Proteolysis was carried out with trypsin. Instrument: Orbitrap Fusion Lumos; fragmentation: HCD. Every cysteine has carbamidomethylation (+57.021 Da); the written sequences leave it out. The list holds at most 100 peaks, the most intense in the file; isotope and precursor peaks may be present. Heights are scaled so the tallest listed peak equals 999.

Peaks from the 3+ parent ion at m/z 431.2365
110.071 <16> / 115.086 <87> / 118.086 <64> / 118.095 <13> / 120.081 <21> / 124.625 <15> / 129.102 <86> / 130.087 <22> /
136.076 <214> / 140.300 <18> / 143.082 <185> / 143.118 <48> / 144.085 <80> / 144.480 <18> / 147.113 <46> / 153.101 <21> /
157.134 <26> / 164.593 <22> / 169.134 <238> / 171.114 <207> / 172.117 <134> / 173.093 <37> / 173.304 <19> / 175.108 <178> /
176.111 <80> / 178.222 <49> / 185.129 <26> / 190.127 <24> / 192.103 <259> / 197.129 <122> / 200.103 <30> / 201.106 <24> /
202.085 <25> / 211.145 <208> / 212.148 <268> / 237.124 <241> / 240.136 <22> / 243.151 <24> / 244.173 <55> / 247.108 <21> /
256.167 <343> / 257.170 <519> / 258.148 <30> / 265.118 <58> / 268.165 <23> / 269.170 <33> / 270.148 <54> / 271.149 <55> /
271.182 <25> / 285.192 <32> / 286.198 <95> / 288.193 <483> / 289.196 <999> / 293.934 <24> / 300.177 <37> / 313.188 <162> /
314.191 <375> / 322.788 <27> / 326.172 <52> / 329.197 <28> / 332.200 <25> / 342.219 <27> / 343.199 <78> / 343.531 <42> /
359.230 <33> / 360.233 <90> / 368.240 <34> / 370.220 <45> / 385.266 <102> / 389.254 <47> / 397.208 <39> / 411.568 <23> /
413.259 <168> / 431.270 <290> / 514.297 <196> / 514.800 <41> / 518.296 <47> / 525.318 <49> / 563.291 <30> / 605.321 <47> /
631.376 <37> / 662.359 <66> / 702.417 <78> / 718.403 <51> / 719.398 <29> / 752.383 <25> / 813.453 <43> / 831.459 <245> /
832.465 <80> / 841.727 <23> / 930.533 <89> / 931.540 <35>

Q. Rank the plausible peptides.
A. YTPVEAIEKNK
Certainty: 0.99

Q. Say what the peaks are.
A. y1 147.113 | y3 389.254 | y4 518.296 | y5 631.376 | y6 702.417 | y7 831.459 | y8 930.533 | y9 2+ 514.297 | b2 265.118 | y1-H2O 129.102 | y1-NH3 130.087 | y6-NH3 2+ 343.199 | y7-H2O 813.453 | b2-H2O 247.108 | a2 237.124 | imm Y 136.076 | y9 2+ iso1 514.800 | y7 iso1 832.465 | y8 iso1 931.540

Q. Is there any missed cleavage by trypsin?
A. The peptide has 1, after K9.

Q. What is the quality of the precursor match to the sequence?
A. The expected m/z is 431.2346, making the error +4.4 ppm.